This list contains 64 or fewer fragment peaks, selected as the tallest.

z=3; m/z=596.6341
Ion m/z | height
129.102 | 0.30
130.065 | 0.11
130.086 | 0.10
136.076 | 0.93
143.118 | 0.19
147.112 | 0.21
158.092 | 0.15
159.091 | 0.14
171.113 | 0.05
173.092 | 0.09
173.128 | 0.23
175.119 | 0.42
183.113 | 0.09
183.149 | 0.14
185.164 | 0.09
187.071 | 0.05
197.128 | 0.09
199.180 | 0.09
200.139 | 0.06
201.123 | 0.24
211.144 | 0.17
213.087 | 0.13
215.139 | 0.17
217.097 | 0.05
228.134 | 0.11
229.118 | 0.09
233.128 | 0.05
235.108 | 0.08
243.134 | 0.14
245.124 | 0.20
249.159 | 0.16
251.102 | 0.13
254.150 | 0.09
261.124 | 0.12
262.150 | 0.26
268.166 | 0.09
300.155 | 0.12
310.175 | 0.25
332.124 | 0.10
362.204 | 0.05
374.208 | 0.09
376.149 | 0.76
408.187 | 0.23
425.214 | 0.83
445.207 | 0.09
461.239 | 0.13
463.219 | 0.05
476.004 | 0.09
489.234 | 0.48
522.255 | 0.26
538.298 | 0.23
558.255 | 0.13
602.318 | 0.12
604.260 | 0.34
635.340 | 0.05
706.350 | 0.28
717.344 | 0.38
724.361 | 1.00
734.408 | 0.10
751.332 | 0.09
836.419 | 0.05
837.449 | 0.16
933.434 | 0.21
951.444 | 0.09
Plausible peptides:
1. LPYDIDFSLEGIYSR (prob. 0.98)
Mods: none | Theoretical neutral mass: 1786.8778 Da | Cleavages seen: 11 of 14 | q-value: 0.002 | Observed mass: 1786.880 Da | Residues the ladder does not order: L1-P2, F7-S8, E10-G11
Fragment matches: imm Y at 136.076 | internal GI-CO at 143.118 | y1-NH3 at 158.092 | internal GI at 171.113 | internal SL-CO at 173.128 | y1 at 175.119 | internal SL-H2O at 183.113 | a2 at 183.149 | internal EG at 187.071 | internal SL at 201.123 | b2 at 211.144 | internal LE-CO at 215.139 | internal FS-H2O at 217.097 | internal DI at 229.118 | internal PY-CO at 233.128 | internal FS at 235.108 | internal LE at 243.134 | y2-NH3 at 245.124 | internal YS at 251.102 | internal PY at 261.124 | y2 at 262.150 | internal LEG at 300.155 | b3 at 374.208 | internal PYD at 376.149 | y3-NH3 at 408.187 | y3 at 425.214 | a4 at 461.239 | internal IDFS at 463.219 | b4 at 489.234 | y4 at 538.298 | b5 at 602.318 | internal PYDID at 604.260 | y6-H2O at 706.350 | b6 at 717.344 | y6 at 724.361 | internal PYDIDF at 751.332 | y7 at 837.449 | b8-H2O at 933.434 | b8 at 951.444

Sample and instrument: Enzyme used for proteolysis: trypsin. Mass spectrometer: Q Exactive. Fragmentation method: HCD.